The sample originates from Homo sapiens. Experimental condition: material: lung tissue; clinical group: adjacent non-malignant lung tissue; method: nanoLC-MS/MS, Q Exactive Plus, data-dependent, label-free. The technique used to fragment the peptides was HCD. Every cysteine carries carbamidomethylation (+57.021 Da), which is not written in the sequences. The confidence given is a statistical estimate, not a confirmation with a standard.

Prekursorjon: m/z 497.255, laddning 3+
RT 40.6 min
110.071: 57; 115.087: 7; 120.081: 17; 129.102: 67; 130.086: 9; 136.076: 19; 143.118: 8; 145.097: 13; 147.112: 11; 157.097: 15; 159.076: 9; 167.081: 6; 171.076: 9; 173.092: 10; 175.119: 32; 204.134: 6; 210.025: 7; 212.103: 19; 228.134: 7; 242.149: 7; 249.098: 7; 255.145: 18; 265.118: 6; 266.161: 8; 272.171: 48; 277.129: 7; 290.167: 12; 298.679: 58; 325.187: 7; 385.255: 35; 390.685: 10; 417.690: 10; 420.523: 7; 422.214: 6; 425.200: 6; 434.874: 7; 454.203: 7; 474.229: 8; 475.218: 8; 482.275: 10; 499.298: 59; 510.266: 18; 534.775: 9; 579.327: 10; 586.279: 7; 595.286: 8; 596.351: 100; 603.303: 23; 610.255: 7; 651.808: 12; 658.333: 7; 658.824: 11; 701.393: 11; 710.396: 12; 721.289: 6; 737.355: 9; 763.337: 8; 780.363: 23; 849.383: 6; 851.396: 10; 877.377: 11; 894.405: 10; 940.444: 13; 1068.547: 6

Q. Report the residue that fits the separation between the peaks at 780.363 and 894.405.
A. The two peaks differ by 114.042; this matches asparagine (N), residue mass 114.043.

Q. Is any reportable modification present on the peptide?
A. Yes. Present: carbamylation on the N-terminus.

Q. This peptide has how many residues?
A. The peptide has 12 residues.

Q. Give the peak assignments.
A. 175.119 y1 +R; 272.171 y2 +P; 385.255 y3 +L; 499.298 y4 +N; 596.351 y5 +P; 298.679 y5(2+); 710.396 y6 +N; 940.444 y8 +DD; 1068.547 y9 +K; 534.775 y9(2+); 603.303 y10(2+) +H; 157.097 b1 +[Carbamyl]-L; 422.214 b3 +QH; 780.363 b6 +KDD; 390.685 b6(2+); 894.405 b7 +N; 255.145 y2-NH3; 482.275 y4-NH3; 579.327 y5-NH3; 290.167 y5-NH3(2+); 658.824 y11-NH3(2+); 763.337 b6-NH3; 877.377 b7-NH3; 129.102 a1; 212.103 internal NP; 228.134 internal NL; 266.161 internal HK; 325.187 internal PNL; 110.071 immonium H

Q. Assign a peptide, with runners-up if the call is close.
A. {"[Carbamyl]-LQHKDDNPNLPR": 0.99}

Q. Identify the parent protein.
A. Albumin (ALB, P02768), residues 127 to 138.

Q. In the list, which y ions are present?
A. y1, y2, y3, y4, y5, y6, y8, y9 and y10.

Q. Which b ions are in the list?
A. b1, b3, b6 and b7.

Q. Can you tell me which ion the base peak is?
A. m/z 596.351 represents y5, namely the last 5 residues (PNLPR), charge 1+.